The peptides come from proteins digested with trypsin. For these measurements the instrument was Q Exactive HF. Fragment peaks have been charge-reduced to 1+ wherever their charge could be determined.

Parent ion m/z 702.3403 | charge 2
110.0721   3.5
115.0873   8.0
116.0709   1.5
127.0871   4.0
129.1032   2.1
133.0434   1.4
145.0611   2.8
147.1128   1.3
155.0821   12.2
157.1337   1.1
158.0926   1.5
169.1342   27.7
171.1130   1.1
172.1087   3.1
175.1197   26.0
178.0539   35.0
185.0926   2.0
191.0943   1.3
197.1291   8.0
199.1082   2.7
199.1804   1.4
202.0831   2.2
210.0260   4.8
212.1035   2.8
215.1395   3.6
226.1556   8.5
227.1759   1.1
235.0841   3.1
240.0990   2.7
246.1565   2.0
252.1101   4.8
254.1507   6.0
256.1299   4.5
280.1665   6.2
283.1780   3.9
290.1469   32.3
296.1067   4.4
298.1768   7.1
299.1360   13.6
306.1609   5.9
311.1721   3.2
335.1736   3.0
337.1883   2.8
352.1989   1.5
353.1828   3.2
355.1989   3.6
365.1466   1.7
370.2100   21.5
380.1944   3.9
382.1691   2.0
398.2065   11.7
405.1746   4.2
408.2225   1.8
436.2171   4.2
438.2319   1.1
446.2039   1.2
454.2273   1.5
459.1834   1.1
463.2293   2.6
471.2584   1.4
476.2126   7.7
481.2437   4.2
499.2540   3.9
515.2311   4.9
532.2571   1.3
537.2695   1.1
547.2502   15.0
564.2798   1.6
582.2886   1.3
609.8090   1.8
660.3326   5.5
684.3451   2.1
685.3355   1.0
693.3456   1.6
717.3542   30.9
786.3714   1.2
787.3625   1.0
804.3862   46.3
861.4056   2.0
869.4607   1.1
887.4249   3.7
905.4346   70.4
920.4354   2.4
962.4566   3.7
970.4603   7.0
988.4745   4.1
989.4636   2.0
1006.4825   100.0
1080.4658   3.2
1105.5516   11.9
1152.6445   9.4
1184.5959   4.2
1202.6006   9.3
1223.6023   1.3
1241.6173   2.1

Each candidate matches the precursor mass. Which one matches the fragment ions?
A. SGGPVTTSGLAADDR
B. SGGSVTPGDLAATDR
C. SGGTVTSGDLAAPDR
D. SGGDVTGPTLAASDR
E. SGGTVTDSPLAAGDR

The answer is A.

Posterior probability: 99%
Assigned peaks:
| m/z | ion |
|---|---|
| 127.0871 | int(GP-CO) |
| 145.0611 | b2 |
| 155.0821 | int(GP) |
| 158.0926 | y1-NH3 |
| 169.1342 | int(PV-CO) |
| 171.1130 | int(GL) |
| 175.1197 | y1 |
| 197.1291 | int(PV) |
| 202.0831 | b3 |
| 212.1035 | int(GGP) |
| 254.1507 | int(GPV) |
| 280.1665 | int(PVT-H2O) |
| 290.1469 | y2 |
| 298.1768 | int(PVT) |
| 299.1360 | b4 |
| 311.1721 | int(GGPV) |
| 355.1989 | int(GPVT) |
| 370.2100 | a5 |
| 380.1944 | b5-H2O |
| 398.2065 | b5 |
| 405.1746 | y3 |
| 459.1834 | y4-NH3 |
| 471.2584 | a6 |
| 476.2126 | y4 |
| 481.2437 | b6-H2O |
| 499.2540 | b6 |
| 547.2502 | y5 |
| 582.2886 | b7-H2O |
| 660.3326 | y6 |
| 693.3456 | prec-H2O^2 |
| 717.3542 | y7 |
| 786.3714 | y8-H2O |
| 787.3625 | y8-NH3 |
| 804.3862 | y8 |
| 887.4249 | y9-H2O |
| 905.4346 | y9 |
| 988.4745 | y10-H2O |
| 989.4636 | y10-NH3 |
| 1006.4825 | y10 |
| 1105.5516 | y11 |
| 1184.5959 | y12-H2O |
| 1202.6006 | y12 |
| 1241.6173 | y13-H2O |